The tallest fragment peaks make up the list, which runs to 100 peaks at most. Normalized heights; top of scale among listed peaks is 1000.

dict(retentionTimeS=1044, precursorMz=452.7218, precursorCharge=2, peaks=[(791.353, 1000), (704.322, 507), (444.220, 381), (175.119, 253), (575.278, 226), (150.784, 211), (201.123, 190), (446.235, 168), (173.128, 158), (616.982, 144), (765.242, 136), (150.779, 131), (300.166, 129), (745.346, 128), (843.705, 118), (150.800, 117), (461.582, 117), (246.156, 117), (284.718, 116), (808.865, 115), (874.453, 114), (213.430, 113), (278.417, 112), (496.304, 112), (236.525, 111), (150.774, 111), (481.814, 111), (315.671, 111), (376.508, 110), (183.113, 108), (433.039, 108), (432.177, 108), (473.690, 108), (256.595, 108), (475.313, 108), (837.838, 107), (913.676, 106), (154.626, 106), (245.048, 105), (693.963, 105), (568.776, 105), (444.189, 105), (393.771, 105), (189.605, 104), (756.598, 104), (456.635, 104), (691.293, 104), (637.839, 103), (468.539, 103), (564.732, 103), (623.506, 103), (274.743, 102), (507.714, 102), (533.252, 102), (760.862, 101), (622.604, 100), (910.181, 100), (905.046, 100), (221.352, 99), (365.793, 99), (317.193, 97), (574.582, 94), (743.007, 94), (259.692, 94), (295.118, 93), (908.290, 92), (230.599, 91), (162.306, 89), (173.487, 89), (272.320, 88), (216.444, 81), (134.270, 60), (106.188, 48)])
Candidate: ISEEEAAR - 99%
PTMs: none
Elemental formula: C36H61N11O16
Theoretical neutral mass: 903.4298 Da
Share of listed intensity explained: 30%
Protein's organism: Chlamydomonas reinhardtii
Measured neutral mass: 903.429 Da
Order taken from the database: none
Explained peaks:
- a2, 173.128
- y1, 175.119
- b2-18, 183.113
- b2, 201.123
- y2, 246.156
- y3-17, 300.166
- y3, 317.193
- y4, 446.235
- y5, 575.278
- y6, 704.322
- y7, 791.353

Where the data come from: Organism(s): Chlamydomonas reinhardtii. Soluble mating secretome separated by SDS-PAGE, gel slices in-gel digested with trypsin; nanoUPLC C18 reversed-phase, 3-35% acetonitrile gradient, Orbitrap Fusion DDA; Mascot search. Sample details: material: soluble secretome of mating gametes; extract: SDS-PAGE gel slice, tryptic digest. Digested with trypsin. For these measurements the instrument was Orbitrap Fusion.